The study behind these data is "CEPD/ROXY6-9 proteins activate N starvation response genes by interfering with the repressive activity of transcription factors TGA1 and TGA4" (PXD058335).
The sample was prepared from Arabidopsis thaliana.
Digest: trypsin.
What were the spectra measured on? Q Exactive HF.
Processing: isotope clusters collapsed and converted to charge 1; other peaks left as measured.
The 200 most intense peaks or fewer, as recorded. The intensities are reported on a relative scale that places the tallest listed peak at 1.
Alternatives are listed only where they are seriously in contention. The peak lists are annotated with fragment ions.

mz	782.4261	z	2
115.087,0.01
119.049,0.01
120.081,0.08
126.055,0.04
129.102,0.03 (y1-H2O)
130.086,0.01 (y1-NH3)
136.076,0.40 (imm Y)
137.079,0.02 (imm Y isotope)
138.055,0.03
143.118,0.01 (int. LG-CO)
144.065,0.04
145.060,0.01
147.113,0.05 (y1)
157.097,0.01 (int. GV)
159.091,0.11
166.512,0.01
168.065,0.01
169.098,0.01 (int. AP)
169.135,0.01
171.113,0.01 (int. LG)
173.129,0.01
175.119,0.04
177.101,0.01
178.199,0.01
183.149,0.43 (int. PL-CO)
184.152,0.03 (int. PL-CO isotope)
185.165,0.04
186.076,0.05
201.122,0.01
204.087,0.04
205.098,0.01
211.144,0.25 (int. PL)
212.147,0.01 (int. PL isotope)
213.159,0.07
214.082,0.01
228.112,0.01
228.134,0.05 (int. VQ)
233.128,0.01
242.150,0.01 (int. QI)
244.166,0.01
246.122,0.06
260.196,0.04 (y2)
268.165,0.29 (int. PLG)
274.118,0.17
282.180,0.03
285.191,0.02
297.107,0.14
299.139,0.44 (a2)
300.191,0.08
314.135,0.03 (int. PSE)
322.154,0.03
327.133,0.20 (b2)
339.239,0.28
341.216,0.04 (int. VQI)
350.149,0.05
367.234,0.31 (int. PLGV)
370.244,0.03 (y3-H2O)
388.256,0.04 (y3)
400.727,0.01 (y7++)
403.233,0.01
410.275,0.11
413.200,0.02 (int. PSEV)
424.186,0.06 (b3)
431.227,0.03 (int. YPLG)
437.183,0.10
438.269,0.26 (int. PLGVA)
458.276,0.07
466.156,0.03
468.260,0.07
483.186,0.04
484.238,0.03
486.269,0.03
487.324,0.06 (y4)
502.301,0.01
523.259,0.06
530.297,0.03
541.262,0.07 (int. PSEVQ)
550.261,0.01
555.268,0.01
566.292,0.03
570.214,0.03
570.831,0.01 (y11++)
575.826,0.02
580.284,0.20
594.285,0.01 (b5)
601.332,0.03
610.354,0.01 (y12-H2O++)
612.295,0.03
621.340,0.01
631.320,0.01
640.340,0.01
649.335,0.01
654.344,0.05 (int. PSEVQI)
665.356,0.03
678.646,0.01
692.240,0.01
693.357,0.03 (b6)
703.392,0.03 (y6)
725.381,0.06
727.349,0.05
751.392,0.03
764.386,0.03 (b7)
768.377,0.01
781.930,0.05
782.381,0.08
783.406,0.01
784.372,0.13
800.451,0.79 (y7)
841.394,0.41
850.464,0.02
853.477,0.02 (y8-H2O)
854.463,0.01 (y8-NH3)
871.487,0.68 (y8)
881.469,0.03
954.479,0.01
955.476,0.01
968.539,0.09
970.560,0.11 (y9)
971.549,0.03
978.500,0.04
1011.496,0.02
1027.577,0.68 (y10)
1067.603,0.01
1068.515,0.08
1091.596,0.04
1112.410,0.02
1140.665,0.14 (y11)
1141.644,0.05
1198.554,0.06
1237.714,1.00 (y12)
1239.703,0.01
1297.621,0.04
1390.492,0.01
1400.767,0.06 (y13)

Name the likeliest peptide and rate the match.
* YYPLGVAPSEVQIK (confident)

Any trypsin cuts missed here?
The peptide contains none.

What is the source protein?
Phytochrome B (PHYB, P14713), residues 487 to 500 (other genes whose proteins hold it: 4).

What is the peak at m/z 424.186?
The ion b3 accounts for m/z 424.186: the first 3 residues (YYP), charge 1+.